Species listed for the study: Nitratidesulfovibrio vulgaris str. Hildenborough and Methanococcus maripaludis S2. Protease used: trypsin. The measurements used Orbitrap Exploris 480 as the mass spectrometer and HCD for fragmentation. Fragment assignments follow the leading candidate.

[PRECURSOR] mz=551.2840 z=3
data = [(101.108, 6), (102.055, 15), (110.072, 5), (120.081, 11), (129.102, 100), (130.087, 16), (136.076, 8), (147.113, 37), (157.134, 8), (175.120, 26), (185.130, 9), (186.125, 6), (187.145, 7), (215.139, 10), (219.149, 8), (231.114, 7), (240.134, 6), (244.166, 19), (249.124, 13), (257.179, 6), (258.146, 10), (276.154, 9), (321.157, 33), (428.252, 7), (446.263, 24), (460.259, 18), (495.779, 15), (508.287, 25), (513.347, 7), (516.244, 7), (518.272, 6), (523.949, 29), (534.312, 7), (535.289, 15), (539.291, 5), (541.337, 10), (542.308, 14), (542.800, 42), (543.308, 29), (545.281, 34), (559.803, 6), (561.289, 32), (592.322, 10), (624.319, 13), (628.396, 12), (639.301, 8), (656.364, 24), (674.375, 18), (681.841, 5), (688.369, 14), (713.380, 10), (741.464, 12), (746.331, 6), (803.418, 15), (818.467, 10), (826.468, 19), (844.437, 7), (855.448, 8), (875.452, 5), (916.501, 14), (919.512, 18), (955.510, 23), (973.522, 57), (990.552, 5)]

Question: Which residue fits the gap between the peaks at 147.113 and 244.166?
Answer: The spacing comes out at 97.053. That corresponds to proline (P), residue mass 97.053.

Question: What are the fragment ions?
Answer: [(101.108, "immonium K"), (102.055, "a1"), (120.081, "immonium F"), (129.102, "y1-H2O"), (130.087, "y1-NH3"), (147.113, "y1"), (244.166, "y2"), (249.124, "a2"), (257.179, "y4²⁺"), (513.347, "y4"), (516.244, "b4-H2O"), (545.281, "precursor-H2O³⁺"), (559.803, "y9²⁺"), (592.322, "y10-CH4SO²⁺"), (624.319, "y10²⁺"), (639.301, "b10-H2O²⁺"), (656.364, "y11-CH4SO²⁺"), (688.369, "y11²⁺"), (741.464, "y6"), (746.331, "b6-H2O")]

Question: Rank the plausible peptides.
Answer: EFKETEM(ox)IDRLPK
Probability: 99%